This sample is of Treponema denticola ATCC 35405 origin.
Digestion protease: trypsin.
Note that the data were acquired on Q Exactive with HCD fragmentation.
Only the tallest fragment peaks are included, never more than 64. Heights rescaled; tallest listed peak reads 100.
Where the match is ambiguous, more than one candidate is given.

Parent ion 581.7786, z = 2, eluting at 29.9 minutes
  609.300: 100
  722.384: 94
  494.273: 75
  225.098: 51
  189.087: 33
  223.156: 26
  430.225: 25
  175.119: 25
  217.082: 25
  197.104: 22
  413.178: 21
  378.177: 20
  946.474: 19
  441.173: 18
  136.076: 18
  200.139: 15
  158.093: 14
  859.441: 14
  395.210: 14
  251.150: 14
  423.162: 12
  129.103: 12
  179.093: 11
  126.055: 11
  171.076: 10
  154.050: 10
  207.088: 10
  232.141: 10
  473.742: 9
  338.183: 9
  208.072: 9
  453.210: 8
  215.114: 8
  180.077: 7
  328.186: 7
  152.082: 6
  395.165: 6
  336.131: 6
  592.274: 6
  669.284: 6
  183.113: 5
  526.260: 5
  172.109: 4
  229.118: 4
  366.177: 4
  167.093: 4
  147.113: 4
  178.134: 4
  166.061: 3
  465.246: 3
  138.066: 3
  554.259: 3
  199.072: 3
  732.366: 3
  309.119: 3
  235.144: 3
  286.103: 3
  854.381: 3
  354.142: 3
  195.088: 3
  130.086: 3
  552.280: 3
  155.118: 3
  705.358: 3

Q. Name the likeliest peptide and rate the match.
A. SESHIDVYGR
Reliability: 99%

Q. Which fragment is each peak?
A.
* 609.300 = y5
* 722.384 = y6
* 494.273 = y4
* 225.098 = int(SH)
* 189.087 = a2
* 223.156 = int(HI-CO)
* 430.225 = y7++
* 175.119 = y1
* 217.082 = b2
* 197.104 = int(SH-CO)
* 413.178 = a4
* 378.177 = y3-NH3
* 946.474 = y8
* 441.173 = b4
* 136.076 = Y immonium
* 158.093 = y1-NH3
* 859.441 = y7
* 251.150 = int(HI)
* 423.162 = b4-H2O
* 207.088 = int(SH-H2O)
* 232.141 = y2
* 473.742 = y8++
* 338.183 = int(SHI)
* 453.210 = int(SHID)
* 215.114 = y2-NH3
* 328.186 = int(IDV)
* 336.131 = int(ESH-H2O)
* 592.274 = y5-NH3
* 669.284 = b6
* 526.260 = a5
* 229.118 = int(ID)
* 366.177 = int(HID)
* 465.246 = int(HIDV)
* 554.259 = b5
* 199.072 = b2-H2O
* 286.103 = b3-H2O
* 354.142 = int(ESH)
* 705.358 = y6-NH3